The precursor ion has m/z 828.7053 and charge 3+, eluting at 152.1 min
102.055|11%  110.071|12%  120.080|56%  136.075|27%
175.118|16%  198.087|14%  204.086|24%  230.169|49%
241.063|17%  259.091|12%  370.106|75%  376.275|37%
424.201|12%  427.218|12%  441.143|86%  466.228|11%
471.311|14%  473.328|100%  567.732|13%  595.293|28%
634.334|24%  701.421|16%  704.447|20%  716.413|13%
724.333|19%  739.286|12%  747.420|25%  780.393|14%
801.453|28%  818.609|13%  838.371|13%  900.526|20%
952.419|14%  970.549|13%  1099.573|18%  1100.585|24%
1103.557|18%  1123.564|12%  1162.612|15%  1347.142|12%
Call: [TMT6plex]-YSDEGGNM[Oxidation]DFDNFISC[Carbamidomethyl]LVR - very likely
Elemental formula: C103[13C]4H159N26[15N]O37S2
Precursor mass error: +0.2 ppm
Matched intensity: 30%
Backbone bonds with an ion: 8 of 18
Organism: Felis catus
Neutral mass: 2483.094 Da
Order taken from the database: Y1-D3, M8-F10, D11-F13, S15-V18
Labelled peaks:
102.055,imm(E)
120.080,imm(F)
136.075,imm(Y)
175.118,y1
230.169,cleaved tag
595.293,b3
634.334,y5
724.333,b4
747.420,y6
838.371,b6
952.419,b7
1123.564,y9

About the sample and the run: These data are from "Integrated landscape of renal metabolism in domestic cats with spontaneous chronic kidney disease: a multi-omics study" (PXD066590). organism=Felis catus. The sample: material: kidney cortex. The digest was prepared with trypsin. Spectra from Orbitrap Fusion Lumos.